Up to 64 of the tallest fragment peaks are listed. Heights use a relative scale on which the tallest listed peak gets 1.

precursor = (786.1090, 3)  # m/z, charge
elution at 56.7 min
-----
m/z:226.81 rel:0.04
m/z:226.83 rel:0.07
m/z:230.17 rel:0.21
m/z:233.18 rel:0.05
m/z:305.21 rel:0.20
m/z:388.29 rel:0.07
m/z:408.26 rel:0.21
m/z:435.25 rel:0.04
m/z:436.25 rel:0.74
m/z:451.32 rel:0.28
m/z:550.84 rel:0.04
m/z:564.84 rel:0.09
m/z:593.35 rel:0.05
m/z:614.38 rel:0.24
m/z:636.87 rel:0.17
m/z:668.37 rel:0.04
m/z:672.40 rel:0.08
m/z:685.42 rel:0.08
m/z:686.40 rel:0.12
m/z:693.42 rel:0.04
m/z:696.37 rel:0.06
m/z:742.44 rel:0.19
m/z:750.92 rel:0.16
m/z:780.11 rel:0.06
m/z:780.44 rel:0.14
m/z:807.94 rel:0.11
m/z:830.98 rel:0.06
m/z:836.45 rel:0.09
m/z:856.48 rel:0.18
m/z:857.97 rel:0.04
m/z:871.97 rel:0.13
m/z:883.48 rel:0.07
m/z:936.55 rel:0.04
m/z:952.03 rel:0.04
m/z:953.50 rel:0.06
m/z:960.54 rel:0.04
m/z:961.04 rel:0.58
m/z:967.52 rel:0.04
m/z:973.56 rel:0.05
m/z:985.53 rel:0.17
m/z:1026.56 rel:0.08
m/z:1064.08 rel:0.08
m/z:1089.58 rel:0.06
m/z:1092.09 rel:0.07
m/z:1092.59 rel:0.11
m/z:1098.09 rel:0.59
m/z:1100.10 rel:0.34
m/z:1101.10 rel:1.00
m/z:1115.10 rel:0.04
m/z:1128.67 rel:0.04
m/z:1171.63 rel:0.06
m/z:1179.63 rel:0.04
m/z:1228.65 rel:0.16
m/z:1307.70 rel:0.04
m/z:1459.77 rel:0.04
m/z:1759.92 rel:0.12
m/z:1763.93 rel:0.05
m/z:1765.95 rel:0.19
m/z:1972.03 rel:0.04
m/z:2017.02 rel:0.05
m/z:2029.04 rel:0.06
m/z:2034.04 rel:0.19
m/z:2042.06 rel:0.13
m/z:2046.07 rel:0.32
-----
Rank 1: [+304.2071]-MPYK[+304.2071]GSVENGAYK[+304.2071] - 0.99
Chemical formula: C88[13C]21H173N19[15N]6O29S
Precursor mass error: -1.1 ppm
Share of listed intensity explained: 51%
Backbone bonds with an ion: 11 of 12
Order not shown by the fragments: P2-Y3
Fragment assignments:
-----
m/z:226.81 rel:0.04 label:?
m/z:226.83 rel:0.07 label:?
m/z:230.17 rel:0.21 label:?
m/z:233.18 rel:0.05 label:?
m/z:305.21 rel:0.20 label:tag ion
m/z:388.29 rel:0.07 label:?
m/z:408.26 rel:0.21 label:a1
m/z:435.25 rel:0.04 label:?
m/z:436.25 rel:0.74 label:b1
m/z:451.32 rel:0.28 label:y1
m/z:550.84 rel:0.04 label:?
m/z:564.84 rel:0.09 label:b4++
m/z:593.35 rel:0.05 label:b5++
m/z:614.38 rel:0.24 label:y2
m/z:636.87 rel:0.17 label:b6++
m/z:668.37 rel:0.04 label:a3
m/z:672.40 rel:0.08 label:?
m/z:685.42 rel:0.08 label:y3
m/z:686.40 rel:0.12 label:b7++
m/z:693.42 rel:0.04 label:internal-PYK[+304.2071]
m/z:696.37 rel:0.06 label:b3
m/z:742.44 rel:0.19 label:y4
m/z:750.92 rel:0.16 label:b8++
m/z:780.11 rel:0.06 label:p-H2O+++
m/z:780.44 rel:0.14 label:p-NH3+++
m/z:807.94 rel:0.11 label:b9++
m/z:830.98 rel:0.06 label:y10++
m/z:836.45 rel:0.09 label:b10++
m/z:856.48 rel:0.18 label:y5
m/z:857.97 rel:0.04 label:?
m/z:871.97 rel:0.13 label:b11++
m/z:883.48 rel:0.07 label:?
m/z:936.55 rel:0.04 label:internal-PYK[+304.2071]GSV
m/z:952.03 rel:0.04 label:y12-H2O++
m/z:953.50 rel:0.06 label:b12++
m/z:960.54 rel:0.04 label:?
m/z:961.04 rel:0.58 label:y12++
m/z:967.52 rel:0.04 label:y6-H2O
m/z:973.56 rel:0.05 label:?
m/z:985.53 rel:0.17 label:y6
m/z:1026.56 rel:0.08 label:?
m/z:1064.08 rel:0.08 label:?
m/z:1089.58 rel:0.06 label:?
m/z:1092.09 rel:0.07 label:?
m/z:1092.59 rel:0.11 label:?
m/z:1098.09 rel:0.59 label:?
m/z:1100.10 rel:0.34 label:?
m/z:1101.10 rel:1.00 label:?
m/z:1115.10 rel:0.04 label:?
m/z:1128.67 rel:0.04 label:b4
m/z:1171.63 rel:0.06 label:y8
m/z:1179.63 rel:0.04 label:?
m/z:1228.65 rel:0.16 label:y9
m/z:1307.70 rel:0.04 label:?
m/z:1459.77 rel:0.04 label:?
m/z:1759.92 rel:0.12 label:?
m/z:1763.93 rel:0.05 label:?
m/z:1765.95 rel:0.19 label:?
m/z:1972.03 rel:0.04 label:?
m/z:2017.02 rel:0.05 label:?
m/z:2029.04 rel:0.06 label:?
m/z:2034.04 rel:0.19 label:?
m/z:2042.06 rel:0.13 label:?
m/z:2046.07 rel:0.32 label:?
-----

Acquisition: Protease used: trypsin. Mass spectrometer: Orbitrap Fusion Lumos.